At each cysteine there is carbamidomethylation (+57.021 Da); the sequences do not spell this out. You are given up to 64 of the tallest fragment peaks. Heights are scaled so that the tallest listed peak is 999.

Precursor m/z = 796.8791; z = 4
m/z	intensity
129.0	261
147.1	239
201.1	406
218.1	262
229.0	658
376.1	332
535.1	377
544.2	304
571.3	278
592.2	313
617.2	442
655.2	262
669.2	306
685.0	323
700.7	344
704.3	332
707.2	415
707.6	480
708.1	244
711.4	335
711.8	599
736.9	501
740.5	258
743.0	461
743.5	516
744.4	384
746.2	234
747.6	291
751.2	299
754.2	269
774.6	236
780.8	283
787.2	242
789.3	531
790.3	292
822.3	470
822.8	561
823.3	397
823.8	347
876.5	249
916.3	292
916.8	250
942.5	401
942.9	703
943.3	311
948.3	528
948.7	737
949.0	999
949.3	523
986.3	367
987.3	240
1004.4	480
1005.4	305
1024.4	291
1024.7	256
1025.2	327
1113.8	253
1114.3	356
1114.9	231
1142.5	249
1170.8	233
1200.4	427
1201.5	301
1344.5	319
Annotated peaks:
147.1 y(1)
218.1 y(2)
376.1 y(4)
617.2 y(6)
789.3 y(8)
1004.4 y(10)
571.3 y(11) 2+
822.8 y(15) 2+
916.3 y(24) 3+
948.7 y(25) 3+
1024.4 y(27) 3+
229.0 b(2)
129.0 y(1)-H2O
201.1 a(2)
754.2 y(14) 2+ or a(7)
790.3 y(8) 13C
1005.4 y(10) 13C
Likeliest peptide: LDLPNNDREPYTIHYSDHSQGDIQGTAK 99%
Monoisotopic mass: 3183.4857 Da
Mass error: +0.5 ppm
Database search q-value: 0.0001
Protein match: Geranylgeranyl reductase (Tery_1823, Q114J4)
Position in protein: 119-146
Species: Trichodesmium erythraeum
Order not fixed by the main ion series: N5-I13, H14-D17, S19-Q20, G21-D22, I23-Q24, G25-T26

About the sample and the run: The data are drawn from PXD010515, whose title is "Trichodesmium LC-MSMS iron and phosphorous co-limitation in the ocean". The sample was prepared from Trichodesmium erythraeum IMS101. Enzymatic digestion was performed using trypsin. Data were collected on Orbitrap Fusion. Fragment m/z values are accurate only to about 0.5.